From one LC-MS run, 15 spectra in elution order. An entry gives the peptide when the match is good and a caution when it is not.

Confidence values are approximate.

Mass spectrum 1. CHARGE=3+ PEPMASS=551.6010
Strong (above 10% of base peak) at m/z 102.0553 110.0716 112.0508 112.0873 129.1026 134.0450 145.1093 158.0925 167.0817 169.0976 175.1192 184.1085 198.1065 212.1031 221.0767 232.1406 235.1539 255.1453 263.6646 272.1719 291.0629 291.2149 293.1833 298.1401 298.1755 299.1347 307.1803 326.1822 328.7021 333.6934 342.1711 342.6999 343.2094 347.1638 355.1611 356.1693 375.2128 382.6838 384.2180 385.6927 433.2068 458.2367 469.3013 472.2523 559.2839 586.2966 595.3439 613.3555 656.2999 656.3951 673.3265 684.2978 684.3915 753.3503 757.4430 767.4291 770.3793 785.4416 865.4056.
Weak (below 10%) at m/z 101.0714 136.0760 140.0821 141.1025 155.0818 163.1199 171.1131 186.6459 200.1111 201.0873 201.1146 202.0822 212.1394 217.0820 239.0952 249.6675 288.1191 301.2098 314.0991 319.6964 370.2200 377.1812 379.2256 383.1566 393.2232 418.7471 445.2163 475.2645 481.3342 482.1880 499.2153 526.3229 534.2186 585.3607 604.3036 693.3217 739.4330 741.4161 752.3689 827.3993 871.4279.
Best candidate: (itraq4)-RVS(ph)GSATPNSEAPR - 0.99
Peaks accounted for:
102.0553  E immonium
112.0873  R-NH3 immonium
141.1025  internal-AP-CO
145.1093  whole tag
158.0925  y1-NH3
169.0976  internal-AP
175.1192  y1
184.1085  internal-PN-CO
201.0873  internal-EA
202.0822  internal-NS
212.1031  internal-PN
217.0820  internal-SE
235.1539  b3-H3PO4^2
255.1453  y2-NH3
263.6646  b4-H3PO4^2
272.1719  y2
288.1191  internal-SEA
298.1401  internal-EAP
299.1347  internal-PNS
301.2098  b1
307.1803  b5-H3PO4^2
326.1822  y3-NH3
342.6999  b6-H3PO4^2
343.2094  y3
347.1638  b5-H2O^2
356.1693  b5^2
377.1812  y7-NH3^2
382.6838  b6-H2O^2
385.6927  y7^2
393.2232  b7-H3PO4^2
433.2068  b7-H2O^2
469.3013  b3-H3PO4
472.2523  y4
499.2153  internal-PNSEA
526.3229  b4-H3PO4
559.2839  y5
613.3555  b5-H3PO4
656.2999  y6-NH3
673.3265  y6
684.3915  b6-H3PO4
693.3217  b5-H2O
752.3689  y7-H2O
753.3503  y7-NH3
770.3793  y7
785.4416  b7-H3PO4
865.4056  b7-H2O
871.4279  y8

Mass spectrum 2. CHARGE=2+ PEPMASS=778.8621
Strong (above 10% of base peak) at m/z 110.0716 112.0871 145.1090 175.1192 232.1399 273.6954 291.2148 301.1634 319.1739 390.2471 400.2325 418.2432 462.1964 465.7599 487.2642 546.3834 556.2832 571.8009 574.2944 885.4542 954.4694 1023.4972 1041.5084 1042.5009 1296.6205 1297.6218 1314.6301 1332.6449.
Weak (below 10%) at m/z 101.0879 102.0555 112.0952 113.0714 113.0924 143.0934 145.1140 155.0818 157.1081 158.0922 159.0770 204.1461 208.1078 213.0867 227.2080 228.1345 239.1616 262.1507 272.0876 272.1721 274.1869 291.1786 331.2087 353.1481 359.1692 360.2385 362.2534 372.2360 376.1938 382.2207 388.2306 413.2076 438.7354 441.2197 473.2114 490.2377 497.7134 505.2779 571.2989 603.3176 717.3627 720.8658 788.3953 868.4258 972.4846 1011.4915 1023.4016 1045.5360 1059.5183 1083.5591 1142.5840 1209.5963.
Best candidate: (itraq4)-SSVSS(ph)PANLNNSR - 0.85; alternatively (itraq4)-SSVS(ph)SPANLNNSR - 0.15
Peaks accounted for (best match):
112.0871  R-NH3 immonium
145.1090  whole tag
157.1081  y1-H2O
158.0922  y1-NH3
175.1192  y1
204.1461  a1
228.1345  internal-NL
232.1399  b1
262.1507  y2
291.1786  a2
301.1634  b2-H2O
319.1739  b2
359.1692  y3-NH3
376.1938  y3
390.2471  a3
400.2325  b3-H2O
418.2432  b3
473.2114  y4-NH3
487.2642  b4-H2O
490.2377  y4
505.2779  b4
574.2944  b5-H3PO4
603.3176  y5
717.3627  y6
788.3953  y7
868.4258  y8-NH3
885.4542  y8
954.4694  y9-H3PO4
1041.5084  y10-H3PO4
1083.5591  b10-H3PO4

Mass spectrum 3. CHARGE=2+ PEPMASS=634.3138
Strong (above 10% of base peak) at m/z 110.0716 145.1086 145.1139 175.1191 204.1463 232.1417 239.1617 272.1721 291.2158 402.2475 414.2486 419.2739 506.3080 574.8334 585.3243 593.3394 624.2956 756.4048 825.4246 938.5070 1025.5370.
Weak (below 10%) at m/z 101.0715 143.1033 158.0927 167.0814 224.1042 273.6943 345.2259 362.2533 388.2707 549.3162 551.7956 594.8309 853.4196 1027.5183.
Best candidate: (itraq4)-SIS(ph)YSSQK(itraq4) - 0.99
Peaks accounted for:
101.0715  Q immonium
145.1086  whole tag
204.1463  a1
232.1417  b1
291.2158  y1
345.2259  b2
402.2475  y2-NH3
414.2486  b3-H3PO4
419.2739  y2
506.3080  y3
585.3243  parent-H3PO4^2
593.3394  y4
756.4048  y5
825.4246  y6-H3PO4
938.5070  y7-H3PO4

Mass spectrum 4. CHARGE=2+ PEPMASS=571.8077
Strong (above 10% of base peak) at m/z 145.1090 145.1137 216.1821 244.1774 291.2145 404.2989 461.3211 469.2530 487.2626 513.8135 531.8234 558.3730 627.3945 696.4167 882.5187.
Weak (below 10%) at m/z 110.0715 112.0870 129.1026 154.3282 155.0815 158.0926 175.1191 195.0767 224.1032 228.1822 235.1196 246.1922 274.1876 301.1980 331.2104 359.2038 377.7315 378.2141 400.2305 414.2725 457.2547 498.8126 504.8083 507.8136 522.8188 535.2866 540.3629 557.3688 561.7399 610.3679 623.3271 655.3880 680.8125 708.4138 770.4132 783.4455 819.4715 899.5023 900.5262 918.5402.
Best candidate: (itraq4)-VSSS(ph)PGIK(itraq4) - 0.90; alternatively (itraq4)-VSS(ph)SPGIK(itraq4) - 0.10
Peaks accounted for (best match):
145.1090  whole tag
155.0815  internal-PG
216.1821  a1
244.1774  b1
274.1876  y1-NH3
291.2145  y1
331.2104  b2
400.2305  b3-H2O
404.2989  y2
461.3211  y3
487.2626  b4-H3PO4
522.8188  parent-H3PO4^2
540.3629  y4-H2O
558.3730  y4
627.3945  y5-H3PO4

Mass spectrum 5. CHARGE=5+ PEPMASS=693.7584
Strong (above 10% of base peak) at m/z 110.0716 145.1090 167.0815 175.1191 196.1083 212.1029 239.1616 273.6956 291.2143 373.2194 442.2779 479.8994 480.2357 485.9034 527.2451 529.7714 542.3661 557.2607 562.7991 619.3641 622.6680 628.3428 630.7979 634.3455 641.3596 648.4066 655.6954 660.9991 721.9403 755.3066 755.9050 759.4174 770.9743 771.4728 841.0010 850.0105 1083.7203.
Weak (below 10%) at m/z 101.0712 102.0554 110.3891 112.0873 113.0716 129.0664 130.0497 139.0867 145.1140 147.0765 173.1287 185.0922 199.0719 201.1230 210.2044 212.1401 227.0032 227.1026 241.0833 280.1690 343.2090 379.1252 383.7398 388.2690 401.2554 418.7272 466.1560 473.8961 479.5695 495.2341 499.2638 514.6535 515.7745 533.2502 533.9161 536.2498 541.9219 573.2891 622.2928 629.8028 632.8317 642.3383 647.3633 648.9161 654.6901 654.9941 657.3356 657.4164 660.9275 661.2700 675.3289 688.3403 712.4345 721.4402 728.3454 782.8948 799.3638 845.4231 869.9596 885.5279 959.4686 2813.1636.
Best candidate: (itraq4)-ANRTEENVSDGS(ph)PNAGTVEQTPK(itraq4)K(itraq4)PGLR - 0.90
Peaks accounted for:
101.0712  Q immonium
102.0554  E immonium
112.0873  R-NH3 immonium
145.1090  whole tag
175.1191  y1
442.2779  y4
480.2357  b7^2
529.7714  b8^2
542.3661  y7^2
573.2891  b9^2
622.2928  b10-NH3^2
630.7979  b10^2
648.4066  y9-NH3^2
712.4345  y10-H2O^2
721.4402  y10^2
770.9743  y11^2
771.4728  y11^2 13C
799.3638  b14-H3PO4^2
841.0010  y13-H2O^2
845.4231  b6
850.0105  y13^2
885.5279  y14^2
959.4686  b7
1083.7203  y7

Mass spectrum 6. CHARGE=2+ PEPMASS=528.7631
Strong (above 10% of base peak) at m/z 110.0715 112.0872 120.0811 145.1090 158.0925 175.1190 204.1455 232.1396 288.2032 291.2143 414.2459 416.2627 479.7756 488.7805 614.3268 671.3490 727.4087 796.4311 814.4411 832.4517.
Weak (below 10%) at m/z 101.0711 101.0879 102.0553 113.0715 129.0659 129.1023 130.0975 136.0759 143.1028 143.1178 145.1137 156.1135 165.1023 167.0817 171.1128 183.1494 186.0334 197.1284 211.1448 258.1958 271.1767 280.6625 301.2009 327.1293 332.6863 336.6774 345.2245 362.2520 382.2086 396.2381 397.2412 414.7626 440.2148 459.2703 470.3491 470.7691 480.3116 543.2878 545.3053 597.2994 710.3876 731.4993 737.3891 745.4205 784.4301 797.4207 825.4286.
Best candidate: (itraq4)-SLS(ph)EQLR - 0.99
Peaks accounted for:
101.0711  Q immonium
102.0553  E immonium
112.0872  R-NH3 immonium
145.1090  whole tag
158.0925  y1-NH3
175.1190  y1
204.1455  a1
232.1396  b1
271.1767  y2-NH3
288.2032  y2
345.2245  b2
414.2459  b3-H3PO4
416.2627  y3
479.7756  parent-H3PO4^2
543.2878  b4-H3PO4
545.3053  y4
614.3268  y5-H3PO4
671.3490  b5-H3PO4
727.4087  y6-H3PO4
784.4301  b6-H3PO4

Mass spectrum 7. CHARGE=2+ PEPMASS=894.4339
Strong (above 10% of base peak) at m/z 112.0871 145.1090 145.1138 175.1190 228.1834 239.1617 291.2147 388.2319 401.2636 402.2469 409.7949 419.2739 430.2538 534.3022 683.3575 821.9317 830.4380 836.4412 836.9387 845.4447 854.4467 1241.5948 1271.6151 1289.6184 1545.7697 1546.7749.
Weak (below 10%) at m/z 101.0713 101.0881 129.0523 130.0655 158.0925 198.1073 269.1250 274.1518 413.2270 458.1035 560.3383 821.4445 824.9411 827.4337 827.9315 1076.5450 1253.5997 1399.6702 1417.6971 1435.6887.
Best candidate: (itraq4)-ERPSS(ph)WSSLDQK(itraq4) - 0.75; alternatively (itraq4)-ERPS(ph)SWSSLDQK(itraq4) - 0.15
Peaks accounted for (best match):
101.0713  Q immonium
112.0871  R-NH3 immonium
145.1090  whole tag
274.1518  b1
291.2147  y1
401.2636  y2-H2O
402.2469  y2-NH3
413.2270  b2-NH3
419.2739  y2
430.2538  b2
534.3022  y3
683.3575  b5-H3PO4
821.4445  y6
845.4447  parent-H3PO4^2
1076.5450  y8-H3PO4
1271.6151  b10-H3PO4
1399.6702  b11-H3PO4

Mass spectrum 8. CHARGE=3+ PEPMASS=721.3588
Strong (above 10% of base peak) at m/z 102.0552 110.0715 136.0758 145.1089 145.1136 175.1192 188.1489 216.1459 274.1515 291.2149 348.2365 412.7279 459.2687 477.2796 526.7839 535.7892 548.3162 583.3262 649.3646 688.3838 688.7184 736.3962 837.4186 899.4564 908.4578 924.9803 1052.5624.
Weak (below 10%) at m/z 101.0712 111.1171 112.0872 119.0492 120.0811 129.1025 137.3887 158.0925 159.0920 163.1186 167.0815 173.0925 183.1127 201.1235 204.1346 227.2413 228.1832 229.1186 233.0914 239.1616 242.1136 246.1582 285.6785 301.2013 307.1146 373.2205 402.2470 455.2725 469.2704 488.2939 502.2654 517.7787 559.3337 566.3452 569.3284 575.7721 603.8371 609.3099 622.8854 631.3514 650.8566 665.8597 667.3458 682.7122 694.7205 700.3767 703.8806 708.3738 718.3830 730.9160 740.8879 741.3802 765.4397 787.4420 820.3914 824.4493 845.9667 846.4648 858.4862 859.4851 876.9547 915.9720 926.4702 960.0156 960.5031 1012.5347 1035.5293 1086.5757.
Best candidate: (itraq4)-APTRQGS(ph)LDIYSTAEGK(itraq4) - 0.90
Peaks accounted for:
101.0712  Q immonium
102.0552  E immonium
112.0872  R-NH3 immonium
136.0758  Y immonium
145.1089  whole tag
173.0925  internal-TA
188.1489  a1
201.1235  internal-LD-CO
216.1459  b1
229.1186  internal-LD
285.6785  b4^2
291.2149  y1
348.2365  y2
412.7279  b7-H3PO4^2
459.2687  y3-H2O
469.2704  b8-H3PO4^2
477.2796  y3
526.7839  b9-H3PO4^2
548.3162  y4
575.7721  b9^2
583.3262  b10-H3PO4^2
631.3514  y5-H2O
649.3646  y5
708.3738  b12-H3PO4^2
718.3830  y6-H2O
736.3962  y6
824.4493  b7-H3PO4
899.4564  y7
924.9803  y16-H3PO4^2
1012.5347  y8
1052.5624  b9-H3PO4

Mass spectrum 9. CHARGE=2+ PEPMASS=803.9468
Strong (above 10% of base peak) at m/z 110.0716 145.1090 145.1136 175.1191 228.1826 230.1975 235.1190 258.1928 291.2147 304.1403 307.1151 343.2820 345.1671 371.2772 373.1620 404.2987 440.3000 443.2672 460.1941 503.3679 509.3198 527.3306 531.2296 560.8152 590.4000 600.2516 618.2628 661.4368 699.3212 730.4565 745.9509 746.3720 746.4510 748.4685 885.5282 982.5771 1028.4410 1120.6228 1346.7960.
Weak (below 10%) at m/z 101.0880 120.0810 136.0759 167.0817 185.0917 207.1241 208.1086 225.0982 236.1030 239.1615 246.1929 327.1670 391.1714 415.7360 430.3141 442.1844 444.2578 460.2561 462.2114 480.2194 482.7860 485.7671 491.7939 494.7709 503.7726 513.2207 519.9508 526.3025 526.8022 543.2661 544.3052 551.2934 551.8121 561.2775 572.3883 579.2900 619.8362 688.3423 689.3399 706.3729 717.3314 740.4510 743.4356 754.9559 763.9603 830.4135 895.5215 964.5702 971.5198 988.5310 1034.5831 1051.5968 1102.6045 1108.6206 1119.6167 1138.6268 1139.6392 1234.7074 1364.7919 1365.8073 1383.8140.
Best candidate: (itraq4)-LLSS(ph)PHSASVLK(itraq4) - 0.95
Peaks accounted for:
110.0716  H immonium
145.1090  whole tag
207.1241  internal-PH-CO
225.0982  internal-HS
230.1975  a1
235.1190  internal-PH
258.1928  b1
291.2147  y1
343.2820  a2
371.2772  b2
404.2987  y2
430.3141  a3
440.3000  b3-H2O
443.2672  y7^2
460.2561  b8-H3PO4^2
480.2194  internal-PHSAS
482.7860  y8-H2O^2
491.7939  y8^2
503.3679  y3
503.7726  b9-H3PO4^2
526.3025  y9-H3PO4^2
526.8022  y9-H3PO4^2 13C
527.3306  b4-H3PO4
572.3883  y4-H2O
579.2900  internal-PHSASV
590.4000  y4
661.4368  y5
730.4565  y6-H2O
748.4685  y6
754.9559  parent-H3PO4^2
885.5282  y7
964.5702  y8-H2O
982.5771  y8
1051.5968  y9-H3PO4
1138.6268  y10-H3PO4
1139.6392  y10-H3PO4 13C

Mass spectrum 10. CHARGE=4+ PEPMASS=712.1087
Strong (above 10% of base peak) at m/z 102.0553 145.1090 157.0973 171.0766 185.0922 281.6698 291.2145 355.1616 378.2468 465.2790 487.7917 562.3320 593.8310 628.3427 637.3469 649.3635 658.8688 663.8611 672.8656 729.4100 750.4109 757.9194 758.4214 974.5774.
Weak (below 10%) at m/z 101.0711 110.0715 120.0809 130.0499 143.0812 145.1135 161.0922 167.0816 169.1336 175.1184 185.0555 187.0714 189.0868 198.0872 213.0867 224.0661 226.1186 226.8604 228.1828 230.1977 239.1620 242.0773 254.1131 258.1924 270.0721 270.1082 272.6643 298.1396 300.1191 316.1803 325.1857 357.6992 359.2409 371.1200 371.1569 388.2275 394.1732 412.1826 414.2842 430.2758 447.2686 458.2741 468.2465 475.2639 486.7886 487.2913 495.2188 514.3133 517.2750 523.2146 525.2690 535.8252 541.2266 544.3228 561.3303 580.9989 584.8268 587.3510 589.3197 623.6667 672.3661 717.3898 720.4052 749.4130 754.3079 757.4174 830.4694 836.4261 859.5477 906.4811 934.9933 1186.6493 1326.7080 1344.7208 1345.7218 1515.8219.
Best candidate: (itraq4)-ITVEK(itraq4)DPDSALGIS(ph)DGETSPSSK(itraq4) - 0.99
Peaks accounted for:
102.0553  E immonium
145.1090  whole tag
157.0973  internal-SP-CO
161.0922  internal-TS-CO
167.0816  internal-SP-H2O
171.0766  internal-TS-H2O
185.0922  internal-SP
187.0714  internal-GE
189.0868  internal-TS
213.0867  internal-DP
230.1977  a1
258.1924  b1
272.6643  y4-H2O^2
281.6698  y4^2
291.2145  y1
300.1191  internal-PDS
316.1803  y5-H2O^2
325.1857  y5^2
359.2409  b2
371.1569  internal-PDSA
378.2468  y2
430.2758  b5^2
447.2686  y3-H2O
465.2790  y3
487.7917  b6^2
517.2750  internal-EK(itraq4)D
544.3228  y4-H2O
562.3320  y4
584.8268  b8-H2O^2
587.3510  b4
593.8310  b8^2
628.3427  b9-H2O^2
637.3469  b9^2
649.3635  y5
663.8611  b10-H2O^2
672.8656  b10^2
720.4052  b11-H2O^2
729.4100  b11^2
750.4109  y6
757.9194  b12^2
758.4214  b12^2 13C
859.5477  b5
906.4811  b15-H3PO4^2
934.9933  b16-H3PO4^2
974.5774  b6
1186.6493  b8
1326.7080  b10-H2O
1344.7208  b10
1345.7218  b10 13C

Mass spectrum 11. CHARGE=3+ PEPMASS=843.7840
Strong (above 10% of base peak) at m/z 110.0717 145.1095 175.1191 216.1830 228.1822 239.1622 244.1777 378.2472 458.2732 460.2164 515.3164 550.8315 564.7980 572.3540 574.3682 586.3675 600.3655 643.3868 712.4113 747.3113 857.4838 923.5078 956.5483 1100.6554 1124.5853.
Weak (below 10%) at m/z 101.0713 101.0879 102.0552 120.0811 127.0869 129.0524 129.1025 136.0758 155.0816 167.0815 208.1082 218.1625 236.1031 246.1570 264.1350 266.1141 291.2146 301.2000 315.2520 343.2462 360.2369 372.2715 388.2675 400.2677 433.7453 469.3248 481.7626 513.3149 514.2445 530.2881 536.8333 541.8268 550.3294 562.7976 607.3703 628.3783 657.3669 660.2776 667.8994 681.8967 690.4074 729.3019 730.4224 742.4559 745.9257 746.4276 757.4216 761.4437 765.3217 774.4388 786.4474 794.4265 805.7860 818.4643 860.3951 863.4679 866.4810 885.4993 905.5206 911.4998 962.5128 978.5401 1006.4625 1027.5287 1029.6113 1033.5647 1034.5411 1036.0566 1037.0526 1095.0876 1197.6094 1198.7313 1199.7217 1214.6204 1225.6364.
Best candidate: (itraq4)-VVDGLEK(itraq4)AVYQGPGSS(ph)PVK(itraq4)S - 0.90; alternatively (itraq4)-VVDGLEK(itraq4)AVYQGPGS(ph)SPVK(itraq4)S - 0.10
Peaks accounted for (best match):
101.0713  Q immonium
102.0552  E immonium
127.0869  internal-GP-CO
136.0758  Y immonium
145.1095  whole tag
155.0816  internal-GP
216.1830  a1
239.1622  y3^2
244.1777  b1
315.2520  a2
343.2462  b2
360.2369  y2-H2O
372.2715  internal-VK(itraq4)
378.2472  y2
458.2732  b3
469.3248  internal-PVK(itraq4)
515.3164  b7^2
541.8268  b8-H2O^2
550.8315  b8^2
572.3540  internal-GLEK(itraq4)
574.3682  y4
586.3675  internal-LEK(itraq4)A
600.3655  b9^2
628.3783  b5
643.3868  y5-H3PO4
681.8967  b10^2
730.4224  y6-H3PO4
745.9257  b11^2
746.4276  b11^2 13C
757.4216  b6
774.4388  b12^2
1027.5287  y17-H2O^2
1029.6113  b7
1100.6554  b8
1199.7217  b9

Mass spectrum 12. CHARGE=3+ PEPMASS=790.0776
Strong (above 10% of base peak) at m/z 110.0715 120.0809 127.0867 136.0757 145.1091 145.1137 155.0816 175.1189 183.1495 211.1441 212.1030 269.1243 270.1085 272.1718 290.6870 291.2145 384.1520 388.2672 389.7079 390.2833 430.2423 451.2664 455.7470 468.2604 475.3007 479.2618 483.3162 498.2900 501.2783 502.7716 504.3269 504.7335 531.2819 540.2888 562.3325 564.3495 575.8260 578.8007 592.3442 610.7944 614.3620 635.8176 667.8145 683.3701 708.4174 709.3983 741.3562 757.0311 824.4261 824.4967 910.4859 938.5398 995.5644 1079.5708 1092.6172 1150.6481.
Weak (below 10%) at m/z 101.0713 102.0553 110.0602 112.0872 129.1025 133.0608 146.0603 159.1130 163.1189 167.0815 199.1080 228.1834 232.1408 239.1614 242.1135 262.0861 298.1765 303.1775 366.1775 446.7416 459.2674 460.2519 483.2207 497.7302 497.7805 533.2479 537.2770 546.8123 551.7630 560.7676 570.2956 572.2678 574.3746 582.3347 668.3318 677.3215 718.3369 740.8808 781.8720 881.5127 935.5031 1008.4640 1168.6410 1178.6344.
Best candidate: (itraq4)-RLS(ph)PPGGSGSGVPGGGPLLPTAGR - 0.95
Peaks accounted for:
112.0872  R-NH3 immonium
145.1091  whole tag
175.1189  y1
212.1030  internal-PGG
232.1408  y2
269.1243  internal-PGGG
290.6870  b4-H3PO4^2
303.1775  y3
366.1775  internal-PGGGP
468.2604  b9-H3PO4^2
479.2618  internal-PGGGPL
483.3162  b3-H3PO4
498.2900  y11^2
501.2783  y5
540.2888  b11-H3PO4^2
546.8123  y12^2
551.7630  b10-H2O^2
560.7676  b10^2
614.3620  y6
824.4967  y8
881.5127  y9
938.5398  y10
995.5644  y11
1079.5708  b11-H3PO4
1092.6172  y12
1178.6344  b12-H3PO4

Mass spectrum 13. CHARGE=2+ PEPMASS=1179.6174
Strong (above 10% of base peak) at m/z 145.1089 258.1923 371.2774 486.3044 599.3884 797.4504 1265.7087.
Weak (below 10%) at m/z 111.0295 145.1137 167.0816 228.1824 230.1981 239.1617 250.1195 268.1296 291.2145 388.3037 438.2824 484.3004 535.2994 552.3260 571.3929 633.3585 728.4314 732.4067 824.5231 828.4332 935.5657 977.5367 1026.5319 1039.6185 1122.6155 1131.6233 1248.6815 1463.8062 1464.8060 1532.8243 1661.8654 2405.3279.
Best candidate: (itraq4)-LIDLES(ph)PTPESQK(itraq4)NFK(itraq4) - 0.99
Peaks accounted for:
145.1089  whole tag
230.1981  a1
258.1923  b1
291.2145  y1
371.2774  b2
438.2824  y2
486.3044  b3
535.2994  y3-NH3
552.3260  y3
571.3929  a4
599.3884  b4
633.3585  y8^2
728.4314  b5
732.4067  y10^2
797.4504  b6-H3PO4
824.5231  y4
828.4332  internal-PESQK(itraq4)N
1039.6185  y6
1248.6815  y8-NH3
1265.7087  y8
1463.8062  y10
1464.8060  y10 13C
1532.8243  y11-H3PO4
1661.8654  y12-H3PO4

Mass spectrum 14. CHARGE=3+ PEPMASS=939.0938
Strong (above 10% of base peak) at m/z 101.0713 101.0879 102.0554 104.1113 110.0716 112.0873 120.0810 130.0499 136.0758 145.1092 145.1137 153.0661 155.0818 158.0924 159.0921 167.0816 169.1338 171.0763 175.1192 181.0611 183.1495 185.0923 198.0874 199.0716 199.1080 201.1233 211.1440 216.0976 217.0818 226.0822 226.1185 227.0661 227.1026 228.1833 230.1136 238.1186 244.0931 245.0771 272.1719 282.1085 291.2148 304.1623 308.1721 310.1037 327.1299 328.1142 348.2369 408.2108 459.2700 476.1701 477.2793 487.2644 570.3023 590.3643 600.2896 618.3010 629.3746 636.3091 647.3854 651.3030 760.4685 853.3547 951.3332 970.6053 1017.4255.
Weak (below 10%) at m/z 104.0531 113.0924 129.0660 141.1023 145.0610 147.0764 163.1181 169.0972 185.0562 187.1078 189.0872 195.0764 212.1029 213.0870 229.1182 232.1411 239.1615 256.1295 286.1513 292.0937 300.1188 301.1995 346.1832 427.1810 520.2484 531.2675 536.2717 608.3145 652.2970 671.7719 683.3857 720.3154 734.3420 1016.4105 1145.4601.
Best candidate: (itraq4)-HGS(ph)GADSDYENTQSGDPLLGLEGK(itraq4) - 0.95; alternatively (itraq4)-HGSGADS(ph)DYENTQSGDPLLGLEGK(itraq4) - 0.05
Peaks accounted for (best match):
101.0713  Q immonium
102.0554  E immonium
110.0716  H immonium
136.0758  Y immonium
145.1092  whole tag
244.0931  internal-GAD
282.1085  b4^2
291.2148  y1
348.2369  y2
408.2108  b3-H3PO4
427.1810  b8-H3PO4^2
459.2700  y3-H2O
476.1701  b8^2
477.2793  y3
536.2717  b5-H3PO4
590.3643  y4
629.3746  y5-H2O
647.3854  y5
651.3030  b6-H3PO4
760.4685  y6
853.3547  b8-H3PO4
951.3332  b8
970.6053  y8
1016.4105  b9-H3PO4
1145.4601  b10-H3PO4

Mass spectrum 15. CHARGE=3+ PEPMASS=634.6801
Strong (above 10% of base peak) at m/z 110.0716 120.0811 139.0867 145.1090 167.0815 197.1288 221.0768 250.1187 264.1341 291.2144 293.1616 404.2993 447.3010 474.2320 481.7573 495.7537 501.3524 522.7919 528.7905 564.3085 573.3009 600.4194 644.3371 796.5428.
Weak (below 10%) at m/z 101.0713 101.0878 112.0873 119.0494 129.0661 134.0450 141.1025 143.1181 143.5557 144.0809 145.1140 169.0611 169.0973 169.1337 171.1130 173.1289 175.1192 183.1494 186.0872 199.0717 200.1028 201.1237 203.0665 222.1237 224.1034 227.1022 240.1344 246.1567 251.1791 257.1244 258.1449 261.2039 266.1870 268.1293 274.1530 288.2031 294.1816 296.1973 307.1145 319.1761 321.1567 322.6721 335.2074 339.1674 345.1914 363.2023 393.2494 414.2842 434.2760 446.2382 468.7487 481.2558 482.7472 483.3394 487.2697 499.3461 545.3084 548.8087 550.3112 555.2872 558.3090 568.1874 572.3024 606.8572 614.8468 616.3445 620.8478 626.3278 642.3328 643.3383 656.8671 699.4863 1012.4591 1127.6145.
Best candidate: (itraq4)-EAEVAPTS(ph)PPVVPLK(itraq4) - 0.80; alternatively (itraq4)-EAEVAPT(ph)SPPVVPLK(itraq4) - 0.15
Peaks accounted for (best match):
141.1025  internal-AP-CO
143.1181  internal-VA-CO
145.1090  whole tag
169.0973  internal-AP
169.1337  internal-PV-CO
171.1130  internal-VA
197.1288  internal-PV
246.1567  a1
251.1791  y3^2
274.1530  b1
291.2144  y1
294.1816  internal-PPV
296.1973  internal-PVV
345.1914  b2
393.2494  internal-PPVV
404.2993  y2
446.2382  a3
447.3010  y7^2
474.2320  b3
483.3394  y3-H2O
501.3524  y3
545.3084  a4
555.2872  b4-H2O
573.3009  b4
600.4194  y4
616.3445  a5
620.8478  y10-H2O^2
626.3278  b5-H2O
644.3371  b5
699.4863  y5
796.5428  y6

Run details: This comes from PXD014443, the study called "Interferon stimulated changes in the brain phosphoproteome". Organism of origin: Mus musculus. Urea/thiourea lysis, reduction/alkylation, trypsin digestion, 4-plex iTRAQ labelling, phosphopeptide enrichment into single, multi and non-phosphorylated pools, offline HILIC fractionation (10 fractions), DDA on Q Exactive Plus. Sample conditions: material: primary astrocytes; extract: singly phosphorylated peptides; fraction: 2. Protease used: trypsin.